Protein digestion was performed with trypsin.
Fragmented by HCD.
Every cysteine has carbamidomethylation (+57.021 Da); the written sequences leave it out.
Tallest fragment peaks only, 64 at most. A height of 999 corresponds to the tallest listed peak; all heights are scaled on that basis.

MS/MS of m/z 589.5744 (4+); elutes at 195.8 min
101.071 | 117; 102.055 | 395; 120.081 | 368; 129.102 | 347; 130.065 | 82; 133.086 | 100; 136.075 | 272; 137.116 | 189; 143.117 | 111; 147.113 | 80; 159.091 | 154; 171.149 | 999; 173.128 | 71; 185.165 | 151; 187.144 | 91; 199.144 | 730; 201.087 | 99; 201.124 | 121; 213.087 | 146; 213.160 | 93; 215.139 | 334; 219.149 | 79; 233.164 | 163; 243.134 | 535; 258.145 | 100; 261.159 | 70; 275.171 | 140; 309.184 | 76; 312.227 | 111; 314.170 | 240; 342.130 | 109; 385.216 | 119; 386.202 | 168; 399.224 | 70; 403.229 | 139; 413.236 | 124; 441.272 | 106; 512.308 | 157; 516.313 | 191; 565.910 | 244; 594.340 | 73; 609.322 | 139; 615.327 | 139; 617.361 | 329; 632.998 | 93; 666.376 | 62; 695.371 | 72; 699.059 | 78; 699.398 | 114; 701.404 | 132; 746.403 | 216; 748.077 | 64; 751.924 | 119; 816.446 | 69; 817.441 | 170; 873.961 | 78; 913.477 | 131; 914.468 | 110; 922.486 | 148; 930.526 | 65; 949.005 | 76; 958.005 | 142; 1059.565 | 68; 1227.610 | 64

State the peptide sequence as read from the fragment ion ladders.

Precursor neutral mass is 2354.268 Da (m/z 589.5744, charge state 4+).

In the y series, reading runs from the C-terminus and begins at water plus a proton (19.018):
y1 147.113: +128.095 = K
y2 275.171: +128.058 = Q
y3 403.229: +128.058 = Q
y4 516.313: +113.084 = L/I
y5 617.361: +101.048 = T
y6 746.403: +129.042 = E
y7 817.441: +71.038 = A
y8 930.526: +113.085 = L/I
y9 1059.565: +129.039 = E
Remaining mass between the last y ion and MH+: 1295.71 = a gap of unknown composition

From the N-terminus, the b series, with one proton (1.007) as its origin:
b2 199.144: +198.137 = a mass that would fit V + V
b3 312.227: +113.083 = L/I
b4 441.272: +129.045 = E
b5 512.308: +71.036 = A

Joining the ladders at b 512.308 and y 1059.565: 784.41 = a gap of unknown composition

So far the sequence reads {198.137}LEA{784.41}ELAETLQQK, with masses in place of the unread parts. Read L as L or I.

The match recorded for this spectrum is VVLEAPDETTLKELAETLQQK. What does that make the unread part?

198.137: VV, 198.137 by calculation
784.41: PDETTLK, 784.397 by calculation
Its calculated mass is 2354.258 Da, and the precursor gives 2354.268.

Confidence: 99%
What each peak is: 101.071: imm Q, 102.055: imm E, 129.102: y1-H2O, 147.113: y1, 171.149: a2, 185.165: internal VL-CO, 187.144: internal TL-CO, 199.144: b2, 201.087: internal EA, 213.087: internal PD, 213.160: internal VL, 215.139: internal TL, 243.134: internal LE, 258.145: y2-NH3, 275.171: y2, 309.184: y5^2, 312.227: b3, 314.170: internal LEA, 342.130: internal PDE, 385.216: y3-H2O, 386.202: y3-NH3, 403.229: y3, 413.236: internal VLEA, 441.272: b4, 512.308: b5, 516.313: y4, 594.340: y10^2, 615.327: y16^3, 617.361: y5, 701.404: y12^2, 746.403: y6, 751.924: y13^2, 816.446: y14^2, 817.441: y7, 873.961: y15^2, 913.477: y16-H2O^2, 922.486: y16^2, 930.526: y8, 949.005: y17-H2O^2, 958.005: y17^2, 1059.565: y9